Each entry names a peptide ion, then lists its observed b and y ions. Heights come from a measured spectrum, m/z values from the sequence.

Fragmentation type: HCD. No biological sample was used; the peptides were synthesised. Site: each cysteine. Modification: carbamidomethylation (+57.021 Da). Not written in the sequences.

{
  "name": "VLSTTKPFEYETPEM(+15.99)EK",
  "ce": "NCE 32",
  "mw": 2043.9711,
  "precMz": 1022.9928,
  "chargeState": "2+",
  "msms": [[147.113, 7, "y_1"], [213.160, 48, "b_2"], [276.155, 10, "y_2"], [300.192, 19, "b_3"], [423.191, 26, "y_3"], [502.277, 11, "b_9^2"], [502.287, 11, "b_5"], [552.233, 7, "y_4"], [630.382, 8, "b_6"], [649.286, 95, "y_5"], [750.334, 34, "y_6"], [772.353, 12, "y_12^2"], [879.376, 8, "y_7"], [885.419, 9, "b_15^2"], [1042.440, 15, "y_8"], [1171.482, 8, "y_9"], [1396.699, 7, "b_12"], [1415.604, 100, "y_11"], [1543.698, 7, "y_12"]]
}

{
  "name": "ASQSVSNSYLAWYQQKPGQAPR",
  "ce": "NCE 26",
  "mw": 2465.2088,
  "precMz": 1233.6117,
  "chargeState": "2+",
  "msms": [[175.119, 2, "y_1"], [272.172, 10, "y_2"], [343.209, 12, "y_3"], [374.167, 4, "b_4"], [473.235, 4, "b_5"], [528.289, 3, "y_5"], [560.267, 2, "b_6"], [625.342, 100, "y_6"], [674.310, 2, "b_7"], [753.437, 19, "y_7"], [761.342, 5, "b_8"], [881.495, 15, "y_8"], [896.960, 5, "y_15^2"], [924.406, 5, "b_9"], [953.982, 5, "y_16^2"], [997.498, 14, "y_17^2"], [1009.554, 19, "y_9"], [1037.490, 7, "b_10"], [1047.032, 6, "y_18^2"], [1090.548, 15, "y_19^2"], [1108.527, 7, "b_11"], [1146.556, 2, "b_21^2"], [1154.577, 4, "y_20^2"], [1172.617, 35, "y_10"], [1294.606, 6, "b_12"], [1358.696, 30, "y_11"], [1429.734, 28, "y_12"], [1457.670, 3, "b_13"], [1542.818, 11, "y_13"], [1585.728, 3, "b_14"], [1705.881, 7, "y_14"], [1713.787, 4, "b_15"], [1792.913, 5, "y_15"], [1841.882, 7, "b_16"], [1906.956, 2, "y_16"], [1993.988, 6, "y_17"], [1995.956, 3, "b_18"]]
}

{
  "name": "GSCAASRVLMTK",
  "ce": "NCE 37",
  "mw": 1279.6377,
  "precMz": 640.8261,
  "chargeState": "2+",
  "msms": [[145.061, 19, "b_2"], [147.113, 85, "y_1"], [248.160, 100, "y_2"], [305.091, 21, "b_3"], [345.653, 29, "b_7^2"], [376.129, 11, "b_4"], [379.201, 40, "y_3"], [395.187, 8, "b_8^2"], [447.166, 6, "b_5"], [488.784, 7, "y_9^2"], [492.285, 10, "y_4"], [568.799, 27, "y_10^2"], [591.353, 4, "y_5"], [612.315, 15, "y_11^2"], [690.299, 40, "b_7"], [747.455, 8, "y_6"], [789.367, 39, "b_8"], [834.487, 41, "y_7"], [902.451, 81, "b_9"], [905.524, 85, "y_8"], [976.561, 79, "y_9"], [1033.492, 72, "b_10"], [1134.539, 18, "b_11"], [1136.591, 23, "y_10"]]
}

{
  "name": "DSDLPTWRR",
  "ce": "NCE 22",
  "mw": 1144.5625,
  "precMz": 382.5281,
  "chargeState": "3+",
  "msms": [[175.119, 3, "y_1"], [203.066, 12, "b_2"], [259.153, 1, "y_3^2"], [309.677, 2, "y_4^2"], [318.093, 4, "b_3"], [331.220, 1, "y_2"], [358.204, 63, "y_5^2"], [414.746, 65, "y_6^2"], [431.177, 1, "b_4"], [472.259, 100, "y_7^2"], [515.775, 20, "y_8^2"], [517.299, 1, "y_3"], [715.400, 1, "y_5"]]
}

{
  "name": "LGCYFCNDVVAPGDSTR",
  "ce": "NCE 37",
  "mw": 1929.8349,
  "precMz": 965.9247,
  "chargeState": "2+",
  "msms": [[171.113, 5, "b_2"], [175.119, 20, "y_1"], [276.167, 4, "y_2"], [331.143, 32, "b_3"], [363.199, 56, "y_3"], [478.226, 5, "y_4"], [494.207, 2, "b_4"], [535.247, 8, "y_5"], [632.300, 100, "y_6"], [641.275, 4, "b_5"], [703.337, 62, "y_7"], [802.405, 42, "y_8"], [901.474, 32, "y_9"], [1016.501, 13, "y_10"], [1130.544, 16, "y_11"], [1290.574, 23, "y_12"], [1437.643, 12, "y_13"], [1600.706, 4, "y_14"]]
}

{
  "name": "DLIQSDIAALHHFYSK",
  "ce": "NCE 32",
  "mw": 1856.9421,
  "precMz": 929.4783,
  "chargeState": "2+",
  "msms": [[147.113, 7, "y_1"], [229.118, 100, "b_2"], [234.145, 21, "y_2"], [342.202, 39, "b_3"], [397.208, 21, "y_3"], [470.261, 10, "b_4"], [537.280, 3, "y_9^2"], [544.277, 26, "y_4"], [557.293, 8, "b_5"], [593.822, 5, "y_10^2"], [672.320, 11, "b_6"], [681.336, 46, "y_5"], [694.852, 6, "y_12^2"], [758.881, 7, "y_13^2"], [785.404, 4, "b_7"], [815.423, 9, "y_14^2"], [818.394, 40, "y_6"], [856.426, 7, "b_15^2"], [927.478, 6, "b_9"], [931.478, 21, "y_7"], [1002.516, 30, "y_8"], [1040.562, 3, "b_10"], [1073.553, 36, "y_9"], [1177.621, 3, "b_11"], [1186.637, 20, "y_10"], [1301.664, 21, "y_11"], [1314.680, 6, "b_12"], [1388.696, 43, "y_12"], [1516.754, 17, "y_13"], [1629.838, 3, "y_14"]]
}

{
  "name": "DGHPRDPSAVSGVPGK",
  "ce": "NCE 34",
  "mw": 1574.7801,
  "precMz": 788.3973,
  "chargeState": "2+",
  "msms": [[147.113, 14, "y_1"], [204.134, 18, "y_2"], [301.187, 100, "y_3"], [310.115, 7, "b_3"], [467.212, 5, "b_9^2"], [516.747, 7, "b_10^2"], [560.263, 5, "b_11^2"], [563.268, 3, "b_5"], [588.773, 14, "b_12^2"], [638.307, 4, "b_13^2"], [678.295, 8, "b_6"], [730.884, 8, "y_15^2"], [933.417, 3, "b_9"], [1176.539, 9, "b_12"], [1275.608, 23, "b_13"]]
}

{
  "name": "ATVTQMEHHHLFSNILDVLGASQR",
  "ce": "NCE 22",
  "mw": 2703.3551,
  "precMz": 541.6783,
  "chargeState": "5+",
  "msms": [[173.092, 4, "b_2"], [175.119, 2, "y_1"], [195.608, 1, "y_3^2"], [231.127, 2, "y_4^2"], [259.638, 3, "y_5^2"], [303.178, 2, "y_2"], [316.180, 17, "y_6^2"], [365.714, 2, "y_7^2"], [390.210, 13, "y_3"], [423.227, 1, "y_8^2"], [429.208, 1, "b_11^3"], [461.247, 11, "y_4"], [518.268, 100, "y_5"], [545.256, 3, "b_14^3"], [582.951, 4, "b_15^3"], [643.309, 1, "b_11^2"], [658.988, 40, "b_17^3"], [691.692, 1, "y_18^3"], [692.011, 3, "b_18^3"], [730.421, 1, "y_7"], [748.713, 1, "b_20^3"], [760.359, 1, "b_13^2"], [817.381, 27, "b_14^2"], [845.448, 5, "y_8"], [873.923, 24, "b_15^2"], [930.465, 2, "b_16^2"], [987.978, 38, "b_17^2"], [1037.512, 4, "b_18^2"]]
}

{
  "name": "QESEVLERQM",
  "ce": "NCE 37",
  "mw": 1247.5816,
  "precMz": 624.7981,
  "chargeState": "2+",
  "msms": [[150.058, 5, "y_1"], [258.108, 12, "b_2"], [278.117, 7, "y_2"], [345.140, 4, "b_3"], [434.218, 31, "y_3"], [550.273, 9, "b_9^2"], [563.261, 43, "y_4"], [676.345, 100, "y_5"], [775.413, 66, "y_6"], [904.456, 21, "y_7"], [971.479, 3, "b_8"], [991.488, 87, "y_8"], [1120.530, 14, "y_9"]]
}